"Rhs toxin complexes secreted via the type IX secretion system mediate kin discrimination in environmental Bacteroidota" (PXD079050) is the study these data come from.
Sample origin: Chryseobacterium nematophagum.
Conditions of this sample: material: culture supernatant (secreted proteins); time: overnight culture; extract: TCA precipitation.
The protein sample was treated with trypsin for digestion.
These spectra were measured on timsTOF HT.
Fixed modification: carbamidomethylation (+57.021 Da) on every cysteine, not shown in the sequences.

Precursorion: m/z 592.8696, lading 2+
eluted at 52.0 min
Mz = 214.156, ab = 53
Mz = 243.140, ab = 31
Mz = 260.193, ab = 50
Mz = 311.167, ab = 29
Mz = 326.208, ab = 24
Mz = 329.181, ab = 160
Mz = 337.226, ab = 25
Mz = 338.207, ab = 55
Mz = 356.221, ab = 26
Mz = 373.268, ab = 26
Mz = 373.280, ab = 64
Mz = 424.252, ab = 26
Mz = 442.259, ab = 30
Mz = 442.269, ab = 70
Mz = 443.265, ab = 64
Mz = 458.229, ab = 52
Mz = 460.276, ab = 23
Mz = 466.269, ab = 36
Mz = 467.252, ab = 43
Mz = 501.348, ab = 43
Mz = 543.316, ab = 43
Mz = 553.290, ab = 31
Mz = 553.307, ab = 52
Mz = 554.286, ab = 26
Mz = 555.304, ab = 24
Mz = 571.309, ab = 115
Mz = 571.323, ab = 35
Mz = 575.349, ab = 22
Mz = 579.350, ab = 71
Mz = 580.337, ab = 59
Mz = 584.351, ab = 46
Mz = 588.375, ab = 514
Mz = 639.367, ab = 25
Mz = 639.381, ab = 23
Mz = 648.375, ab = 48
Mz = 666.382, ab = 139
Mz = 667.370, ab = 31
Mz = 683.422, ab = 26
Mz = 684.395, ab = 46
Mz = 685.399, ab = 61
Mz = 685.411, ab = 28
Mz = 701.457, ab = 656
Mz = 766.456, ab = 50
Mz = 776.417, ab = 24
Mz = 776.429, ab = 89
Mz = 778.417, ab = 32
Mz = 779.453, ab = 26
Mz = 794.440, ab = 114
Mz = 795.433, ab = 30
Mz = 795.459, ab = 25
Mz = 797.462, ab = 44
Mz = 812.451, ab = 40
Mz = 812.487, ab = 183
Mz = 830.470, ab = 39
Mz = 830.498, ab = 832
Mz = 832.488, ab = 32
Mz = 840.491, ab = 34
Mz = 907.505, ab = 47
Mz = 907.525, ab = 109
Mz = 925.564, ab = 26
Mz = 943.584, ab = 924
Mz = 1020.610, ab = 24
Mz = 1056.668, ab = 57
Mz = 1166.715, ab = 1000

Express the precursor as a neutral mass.
1183.725 Da [(m/z − 1.00728) × 2].

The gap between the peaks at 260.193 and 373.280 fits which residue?
Difference 113.087, in line with leucine or isoleucine (L/I) (residue mass 113.084).

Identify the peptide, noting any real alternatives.
QIIELSQLLK
How sure: high, 99%

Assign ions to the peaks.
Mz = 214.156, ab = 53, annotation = a2+
Mz = 243.140, ab = 31, annotation = ?
Mz = 260.193, ab = 50, annotation = y2+
Mz = 311.167, ab = 29, annotation = ?
Mz = 326.208, ab = 24, annotation = ?
Mz = 329.181, ab = 160, annotation = int LSQ
Mz = 337.226, ab = 25, annotation = b3-H2O+
Mz = 338.207, ab = 55, annotation = b3-NH3+
Mz = 356.221, ab = 26, annotation = int IIE
Mz = 373.268, ab = 26, annotation = ?
Mz = 373.280, ab = 64, annotation = y3+
Mz = 424.252, ab = 26, annotation = ?
Mz = 442.259, ab = 30, annotation = ?
Mz = 442.269, ab = 70, annotation = int LSQL
Mz = 443.265, ab = 64, annotation = ?
Mz = 458.229, ab = 52, annotation = int ELSQ
Mz = 460.276, ab = 23, annotation = ?
Mz = 466.269, ab = 36, annotation = b4-H2O+
Mz = 467.252, ab = 43, annotation = b4-NH3+
Mz = 501.348, ab = 43, annotation = ?
Mz = 543.316, ab = 43, annotation = ?
Mz = 553.290, ab = 31, annotation = ?
Mz = 553.307, ab = 52, annotation = ?
Mz = 554.286, ab = 26, annotation = ?
Mz = 555.304, ab = 24, annotation = ?
Mz = 571.309, ab = 115, annotation = ?
Mz = 571.323, ab = 35, annotation = ?
Mz = 575.349, ab = 22, annotation = ?
Mz = 579.350, ab = 71, annotation = b5-H2O+
Mz = 580.337, ab = 59, annotation = b5-NH3+
Mz = 584.351, ab = 46, annotation = prec-NH3++
Mz = 588.375, ab = 514, annotation = y5+
Mz = 639.367, ab = 25, annotation = ?
Mz = 639.381, ab = 23, annotation = ?
Mz = 648.375, ab = 48, annotation = ?
Mz = 666.382, ab = 139, annotation = b6-H2O+
Mz = 667.370, ab = 31, annotation = b6-NH3+
Mz = 683.422, ab = 26, annotation = ?
Mz = 684.395, ab = 46, annotation = b6+
Mz = 685.399, ab = 61, annotation = ?
Mz = 685.411, ab = 28, annotation = ?
Mz = 701.457, ab = 656, annotation = y6+
Mz = 766.456, ab = 50, annotation = ?
Mz = 776.417, ab = 24, annotation = ?
Mz = 776.429, ab = 89, annotation = ?
Mz = 778.417, ab = 32, annotation = ?
Mz = 779.453, ab = 26, annotation = ?
Mz = 794.440, ab = 114, annotation = b7-H2O+
Mz = 795.433, ab = 30, annotation = b7-NH3+
Mz = 795.459, ab = 25, annotation = ?
Mz = 797.462, ab = 44, annotation = ?
Mz = 812.451, ab = 40, annotation = b7+
Mz = 812.487, ab = 183, annotation = y7-H2O+
Mz = 830.470, ab = 39, annotation = ?
Mz = 830.498, ab = 832, annotation = y7+
Mz = 832.488, ab = 32, annotation = ?
Mz = 840.491, ab = 34, annotation = ?
Mz = 907.505, ab = 47, annotation = ?
Mz = 907.525, ab = 109, annotation = b8-H2O+
Mz = 925.564, ab = 26, annotation = y8-H2O+
Mz = 943.584, ab = 924, annotation = y8+
Mz = 1020.610, ab = 24, annotation = b9-H2O+
Mz = 1056.668, ab = 57, annotation = y9+
Mz = 1166.715, ab = 1000, annotation = ?

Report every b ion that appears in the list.
b6 and b7.

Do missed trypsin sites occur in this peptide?
Zero missed sites.

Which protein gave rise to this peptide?
Alanine--tRNA ligase (alaS, A0A3M7TJX7), residues 720 to 729.